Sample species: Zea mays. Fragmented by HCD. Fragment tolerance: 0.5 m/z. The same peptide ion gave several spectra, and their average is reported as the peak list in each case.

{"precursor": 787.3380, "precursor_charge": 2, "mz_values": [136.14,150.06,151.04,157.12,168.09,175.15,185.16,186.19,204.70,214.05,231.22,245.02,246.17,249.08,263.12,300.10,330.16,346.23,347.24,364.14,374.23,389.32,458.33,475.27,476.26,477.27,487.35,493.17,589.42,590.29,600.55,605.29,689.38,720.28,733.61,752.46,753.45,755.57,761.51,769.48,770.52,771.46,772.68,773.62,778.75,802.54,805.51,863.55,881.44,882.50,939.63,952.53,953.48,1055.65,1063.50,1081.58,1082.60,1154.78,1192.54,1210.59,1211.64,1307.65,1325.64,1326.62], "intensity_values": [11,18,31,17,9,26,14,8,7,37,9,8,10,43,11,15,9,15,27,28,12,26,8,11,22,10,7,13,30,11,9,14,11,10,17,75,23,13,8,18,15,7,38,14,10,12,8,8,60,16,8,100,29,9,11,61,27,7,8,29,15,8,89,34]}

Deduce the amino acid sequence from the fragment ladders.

The precursor's neutral mass is 1572.661 Da, given m/z 787.3380 and charge 2+.

Start at 19.018 (water plus a proton) and follow the y series from the C-terminus:
y1 175.15: +156.13 = R
y2 246.17: +71.02 = A
y3 347.24: +101.07 = T
y4 476.26: +129.02 = E
y5 589.42: +113.16 = L/I
y6 752.46: +163.04 = Y
y7 881.44: +128.98 = E
y8 952.53: +71.09 = A
y9 1081.58: +129.05 = E
y10 1210.59: +129.01 = E
y11 1325.64: +115.05 = D
Interval from the last y ion to the full peptide (MH+): 248.03 = a gap, perhaps F + T, or M(+15.99) + T

The b ions, taken from the N-terminus, build up from a proton (1.007):
b2 249.08: +248.07 = a gap, perhaps F + T, or M(+15.99) + T
b3 364.14: +115.06 = D
b4 493.17: +129.03 = E

Reading, N- to C-terminus: <248.07>DEEAEYLETAR (unresolved stretches are given as masses). L stands for leucine or isoleucine, which have the same mass.

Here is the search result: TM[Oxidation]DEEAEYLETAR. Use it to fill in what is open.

248.07: TM[Oxidation], 248.083 by calculation
Total: 1572.661 Da calculated, 1572.661 Da from the precursor.

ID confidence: very strong, 99%
Labelled peaks: 136.14 [Imm-Y], 157.12 [y1-H2O], 175.15 [y1], 231.22 [b2-H2O], 246.17 [y2], 249.08 [b2], 330.16 [y3-NH3], 346.23 [b3-H2O], 347.24 [y3], 364.14 [b3], 458.33 [y4-H2O], 475.27 [b4-H2O], 476.26 [y4], 493.17 [b4], 589.42 [y5], 590.29 [y5 M+1], 752.46 [y6], 753.45 [y6 M+1], 881.44 [y7], 882.50 [y7 M+1], 952.53 [y8], 953.48 [y8 M+1], 1063.50 [y9-H2O], 1081.58 [y9], 1082.60 [y9 M+1], 1192.54 [y10-H2O], 1210.59 [y10], 1211.64 [y10 M+1], 1307.65 [y11-H2O], 1325.64 [y11], 1326.62 [y11 M+1]